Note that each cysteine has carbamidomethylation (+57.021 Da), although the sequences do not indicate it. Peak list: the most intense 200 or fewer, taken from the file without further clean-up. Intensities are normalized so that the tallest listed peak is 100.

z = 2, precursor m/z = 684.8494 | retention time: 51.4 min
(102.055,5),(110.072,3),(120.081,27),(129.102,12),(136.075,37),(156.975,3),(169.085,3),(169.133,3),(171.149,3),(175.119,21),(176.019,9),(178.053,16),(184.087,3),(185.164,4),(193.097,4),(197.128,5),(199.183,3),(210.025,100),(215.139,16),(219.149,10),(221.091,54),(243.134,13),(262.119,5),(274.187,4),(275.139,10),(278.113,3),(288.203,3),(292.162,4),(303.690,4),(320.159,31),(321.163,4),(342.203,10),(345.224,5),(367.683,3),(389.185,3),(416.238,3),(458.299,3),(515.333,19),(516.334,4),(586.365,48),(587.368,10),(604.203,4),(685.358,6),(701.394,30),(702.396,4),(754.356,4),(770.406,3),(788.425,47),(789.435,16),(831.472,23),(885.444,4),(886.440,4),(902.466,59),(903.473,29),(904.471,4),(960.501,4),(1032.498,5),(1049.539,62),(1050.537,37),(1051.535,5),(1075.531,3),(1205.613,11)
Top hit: YGVFNSDAGLAVR
Estimated confidence: 0.99
Modified residues: none
Cleavages seen: 11 of 12
Species: Amycolatopsis mediterranei
Measured neutral mass: 1367.684 Da
Order not shown by the fragments: G9-L10
Identified fragments: 120.08 -> imm. F | 136.08 -> imm. Y | 175.12 -> y1 | 193.10 -> a2 | 221.09 -> b2 | 262.12 -> int(FN) | 274.19 -> y2 | 292.16 -> a3 | 320.16 -> b3 | 321.16 -> b3+i | 345.22 -> y3 | 515.33 -> y5 | 516.33 -> y5+i | 586.37 -> y6 | 587.37 -> y6+i | 701.39 -> y7 | 702.40 -> y7+i | 770.41 -> y8-H2O | 788.43 -> y8 | 789.44 -> y8+i | 885.44 -> y9-NH3 | 886.44 -> y9-NH3+i | 902.47 -> y9 | 903.47 -> y9+i | 904.47 -> y9+2i | 1032.50 -> y10-NH3 | 1049.54 -> y10 | 1050.54 -> y10+i | 1051.54 -> y10+2i | 1205.61 -> y12

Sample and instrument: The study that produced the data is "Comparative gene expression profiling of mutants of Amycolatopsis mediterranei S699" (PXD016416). This sample is of Amycolatopsis mediterranei S699 origin. Experimental condition: material: cells. Proteins were digested with trypsin. The peptides were measured on Q Exactive.